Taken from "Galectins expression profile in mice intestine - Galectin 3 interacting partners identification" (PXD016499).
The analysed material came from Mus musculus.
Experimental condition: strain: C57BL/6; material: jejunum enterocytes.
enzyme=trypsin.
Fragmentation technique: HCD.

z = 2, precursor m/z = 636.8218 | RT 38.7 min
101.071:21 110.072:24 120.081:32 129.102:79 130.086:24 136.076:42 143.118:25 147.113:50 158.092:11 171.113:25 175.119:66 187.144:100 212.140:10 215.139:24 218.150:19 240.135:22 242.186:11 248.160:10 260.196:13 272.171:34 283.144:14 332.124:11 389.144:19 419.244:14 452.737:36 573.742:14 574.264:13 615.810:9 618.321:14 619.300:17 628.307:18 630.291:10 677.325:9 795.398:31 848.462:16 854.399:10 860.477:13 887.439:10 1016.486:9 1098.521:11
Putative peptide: [Delta:H(2)C(2)]-VNEAREELMR, fairly high
PTMs: an acetaldehyde adduct on the N-terminus
Mass error: -0.1 ppm
Intensity explained: 24%
Bonds covered: 5 of 9
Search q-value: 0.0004
Measured neutral mass: 1271.629 Da
Explained peaks:
| m/z | ion |
|---|---|
| 158.09 | y1-17 |
| 175.12 | y1 |
| 212.14 | a2 |
| 240.14 | b2 |
| 419.24 | y3 |
| 452.74 | y7(2+) |
| 628.31 | prec-17(2+) |
| 677.33 | y5 |
| 854.40 | b7 |
| 887.44 | y7-17 |
| 1016.49 | y8-17 |
| 1098.52 | b9 |